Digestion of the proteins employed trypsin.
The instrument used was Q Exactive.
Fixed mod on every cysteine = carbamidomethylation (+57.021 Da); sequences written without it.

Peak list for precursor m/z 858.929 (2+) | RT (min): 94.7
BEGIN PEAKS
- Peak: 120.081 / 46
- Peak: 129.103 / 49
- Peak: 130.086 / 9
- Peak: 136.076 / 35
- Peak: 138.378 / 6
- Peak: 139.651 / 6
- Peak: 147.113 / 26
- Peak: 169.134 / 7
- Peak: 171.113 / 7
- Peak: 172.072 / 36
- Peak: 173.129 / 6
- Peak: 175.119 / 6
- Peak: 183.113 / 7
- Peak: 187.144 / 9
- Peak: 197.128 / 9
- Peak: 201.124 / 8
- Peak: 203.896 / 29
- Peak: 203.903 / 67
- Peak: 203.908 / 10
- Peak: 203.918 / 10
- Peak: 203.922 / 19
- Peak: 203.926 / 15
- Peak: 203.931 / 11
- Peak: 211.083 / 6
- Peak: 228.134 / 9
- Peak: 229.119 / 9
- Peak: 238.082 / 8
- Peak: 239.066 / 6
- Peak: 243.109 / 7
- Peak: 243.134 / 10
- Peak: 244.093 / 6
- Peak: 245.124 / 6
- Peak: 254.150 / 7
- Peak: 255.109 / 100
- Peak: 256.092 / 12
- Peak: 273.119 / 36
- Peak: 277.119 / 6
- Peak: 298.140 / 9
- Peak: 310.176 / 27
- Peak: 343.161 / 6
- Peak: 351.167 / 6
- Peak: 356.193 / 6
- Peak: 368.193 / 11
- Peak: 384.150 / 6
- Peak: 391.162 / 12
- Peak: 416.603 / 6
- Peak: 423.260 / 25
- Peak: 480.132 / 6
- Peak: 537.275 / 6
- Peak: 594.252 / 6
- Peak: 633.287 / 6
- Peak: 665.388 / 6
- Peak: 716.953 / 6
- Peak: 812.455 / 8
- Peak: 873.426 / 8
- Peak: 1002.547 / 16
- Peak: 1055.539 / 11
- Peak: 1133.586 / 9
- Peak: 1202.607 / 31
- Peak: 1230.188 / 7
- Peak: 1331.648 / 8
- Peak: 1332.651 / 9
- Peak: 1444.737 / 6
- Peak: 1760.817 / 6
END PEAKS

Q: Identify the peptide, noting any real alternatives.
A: NGTIEFNEFLEIYK
Est. probability: 0.99

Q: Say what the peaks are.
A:
- imm. F, 120.08
- y_1-H2O+, 129.10
- y_1-NH3+, 130.09
- imm. Y, 136.08
- y_1+, 147.11
- b_2+, 172.07
- internal IE, 243.13
- internal NE, 244.09
- a_3+, 245.12
- b_3-H2O+, 255.11
- b_3-NH3+, 256.09
- b_3+, 273.12
- internal EF, 277.12
- y_2+, 310.18
- b_4-H2O+, 368.19
- internal EFN, 391.16
- y_3+, 423.26
- y_5+, 665.39
- y_6+, 812.46
- y_8+, 1055.54
- y_9+, 1202.61
- y_10+, 1331.65
- y_10+ M+1, 1332.65
- y_11+, 1444.74

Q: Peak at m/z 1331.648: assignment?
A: What appears at m/z 1331.648 is y_10+, namely the last 10 residues (EFNEFLEIYK), charge 1+.

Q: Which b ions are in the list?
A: b2 and b3.

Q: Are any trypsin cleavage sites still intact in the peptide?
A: The peptide contains none.

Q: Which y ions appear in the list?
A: y1, y2, y3, y5, y6, y8, y9, y10 and y11.